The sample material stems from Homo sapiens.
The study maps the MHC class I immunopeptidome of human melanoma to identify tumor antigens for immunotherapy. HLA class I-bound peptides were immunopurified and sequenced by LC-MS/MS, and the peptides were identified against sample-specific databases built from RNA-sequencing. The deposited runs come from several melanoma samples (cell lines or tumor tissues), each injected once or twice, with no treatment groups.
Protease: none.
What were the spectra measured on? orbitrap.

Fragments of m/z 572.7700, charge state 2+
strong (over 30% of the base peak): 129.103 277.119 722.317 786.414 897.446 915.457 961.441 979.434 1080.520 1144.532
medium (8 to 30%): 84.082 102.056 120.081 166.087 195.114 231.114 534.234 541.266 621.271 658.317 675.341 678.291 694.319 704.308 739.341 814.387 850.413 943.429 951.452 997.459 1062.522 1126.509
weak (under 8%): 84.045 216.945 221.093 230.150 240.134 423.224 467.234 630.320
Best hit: RTM[Oxidation]ESTKEF
Conf.: 0.99
Modifications: oxidation on M3
Cleavages seen: 5 of 8
Protein match: UDP-N-acetylhexosamine pyrophosphorylase (UAP1, Q16222)
Position in protein: 169-177
Organism: Homo sapiens
Fragment matches: 1144.53 = precursor, 979.43 = b_8, 915.46 = b_8-CH4SO, 722.32 = b_6, 277.12 = y_2-H2O, 961.44 = b_8-H2O, 786.41 = b_7-CH4SO, 84.08 = imm(K-NH3), 850.41 = b_7, 658.32 = b_6-CH4SO, 704.31 = b_6-H2O, 166.09 = y_1, 694.32 = a_6, 621.27 = b_5, 102.06 = imm(E), 534.23 = b_4, 120.08 = imm(F), 423.22 = y_3, 84.05 = imm(E-H2O)